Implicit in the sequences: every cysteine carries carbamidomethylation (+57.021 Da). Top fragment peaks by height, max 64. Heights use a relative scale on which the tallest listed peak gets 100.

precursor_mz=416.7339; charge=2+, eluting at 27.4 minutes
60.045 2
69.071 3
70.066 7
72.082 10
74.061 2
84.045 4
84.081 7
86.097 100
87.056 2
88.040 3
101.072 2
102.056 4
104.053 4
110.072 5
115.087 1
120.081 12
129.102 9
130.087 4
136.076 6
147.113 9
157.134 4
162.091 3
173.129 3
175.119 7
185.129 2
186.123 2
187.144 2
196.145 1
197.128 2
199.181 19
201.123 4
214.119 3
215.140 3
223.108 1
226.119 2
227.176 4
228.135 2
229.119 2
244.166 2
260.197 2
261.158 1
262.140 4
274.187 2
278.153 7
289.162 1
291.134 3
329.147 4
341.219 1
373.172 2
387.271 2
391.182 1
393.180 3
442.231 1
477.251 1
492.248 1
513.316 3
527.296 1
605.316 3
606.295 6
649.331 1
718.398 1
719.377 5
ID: ILNVDMK
Confidence: firm
Theoretical neutral mass: 831.4524 Da | Precursor error: +1.0 ppm | Explained intensity: 64% | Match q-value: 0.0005 | Precursor neutral mass: 831.453 Da | Order taken from the database: none
Fragment matches: y1 = 147.11 | y2 = 278.15 | y3 = 393.18 | y4 = 492.25 | y5 = 606.30 | y6 = 719.38 | b2 = 227.18 | b3 = 341.22 | y1-H2O = 129.10 | y1-NH3 = 130.09 | a2 = 199.18 | internal NV-CO = 186.12 | internal NV = 214.12 | internal LN = 228.14 | internal NVD = 329.15 | internal LNVD = 442.23 | V immonium = 72.08 | K-NH3 immonium = 84.08 | L/I immonium = 86.10 | N immonium = 87.06 | D immonium = 88.04 | M immonium = 104.05

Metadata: Apparently 1 µg total protein injected on a Q Exactive with a 12 cm column at room temperature; acetic acid may have been used in extraction. Digestion of the proteins employed trypsin. Fragmentation technique: HCD.